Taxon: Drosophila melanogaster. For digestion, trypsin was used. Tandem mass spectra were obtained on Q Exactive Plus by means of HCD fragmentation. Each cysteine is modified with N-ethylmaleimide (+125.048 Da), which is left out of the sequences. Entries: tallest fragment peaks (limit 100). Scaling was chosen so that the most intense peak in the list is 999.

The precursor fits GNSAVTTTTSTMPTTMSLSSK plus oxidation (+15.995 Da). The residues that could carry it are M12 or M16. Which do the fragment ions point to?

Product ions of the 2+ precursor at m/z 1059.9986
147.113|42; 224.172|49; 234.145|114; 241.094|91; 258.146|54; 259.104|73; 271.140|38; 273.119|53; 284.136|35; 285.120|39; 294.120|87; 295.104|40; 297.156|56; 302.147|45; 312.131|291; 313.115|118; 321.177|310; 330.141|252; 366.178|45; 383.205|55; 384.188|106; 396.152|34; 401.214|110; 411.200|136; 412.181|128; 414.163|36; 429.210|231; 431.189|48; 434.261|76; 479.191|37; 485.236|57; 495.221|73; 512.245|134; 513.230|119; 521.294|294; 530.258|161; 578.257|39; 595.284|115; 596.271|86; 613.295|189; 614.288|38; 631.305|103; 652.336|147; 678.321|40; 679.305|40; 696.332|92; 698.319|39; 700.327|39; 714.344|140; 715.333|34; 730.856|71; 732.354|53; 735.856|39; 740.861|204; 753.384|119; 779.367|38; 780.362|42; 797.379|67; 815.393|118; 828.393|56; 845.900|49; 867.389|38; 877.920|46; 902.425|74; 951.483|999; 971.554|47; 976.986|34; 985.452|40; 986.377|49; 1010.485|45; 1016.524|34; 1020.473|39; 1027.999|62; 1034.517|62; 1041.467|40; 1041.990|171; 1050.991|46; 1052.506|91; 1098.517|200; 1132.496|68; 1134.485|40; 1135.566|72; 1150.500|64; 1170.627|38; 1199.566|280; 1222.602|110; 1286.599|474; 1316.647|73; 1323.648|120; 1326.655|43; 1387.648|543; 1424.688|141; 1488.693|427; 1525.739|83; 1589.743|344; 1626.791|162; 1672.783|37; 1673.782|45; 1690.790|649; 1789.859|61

The ion evidence from y6 at 652.336, y7 at 753.384 and y9 at 951.483 matches a modified M12 and not a modification on M16. With the modification at M12, the peptide reads GNSAVTTTTSTM[+15.9949]PTTMSLSSK.

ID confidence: 99%
Peak labels: 147.113 -> y1 | 234.145 -> y2 | 321.177 -> y3 | 434.261 -> y4 | 521.294 -> y5 | 652.336 -> y6 | 753.384 -> y7 | 951.483 -> y9 | 1098.517 -> y10 | 1199.566 -> y11 | 1286.599 -> y12 | 1387.648 -> y13 | 1488.693 -> y14 | 1589.743 -> y15 | 1690.790 -> y16 | 845.900 -> y16^2 | 1789.859 -> y17 | 259.104 -> b3 | 330.141 -> b4 | 429.210 -> b5 | 530.258 -> b6 | 631.305 -> b7 | 732.354 -> b8 | 1034.517 -> y10-CH4SO | 1135.566 -> y11-CH4SO | 1222.602 -> y12-CH4SO | 1323.648 -> y13-CH4SO | 1424.688 -> y14-CH4SO | 1525.739 -> y15-CH4SO | 1626.791 -> y16-CH4SO | 1672.783 -> y16-H2O | 241.094 -> b3-H2O | 312.131 -> b4-H2O | 313.115 -> b4-NH3 | 411.200 -> b5-H2O | 412.181 -> b5-NH3 | 512.245 -> b6-H2O | 513.230 -> b6-NH3 | 613.295 -> b7-H2O | 714.344 -> b8-H2O | 715.333 -> b8-NH3 | 815.393 -> b9-H2O | 902.425 -> b10-H2O | 1150.500 -> b12-H2O | 302.147 -> a4 | 401.214 -> a5 | 1027.999 -> p-CH4SO^2 | 1050.991 -> p-H2O^2 | 258.146 -> int(SAV) | 273.119 -> int(NSA) | 1673.782 -> y16-H2O isotope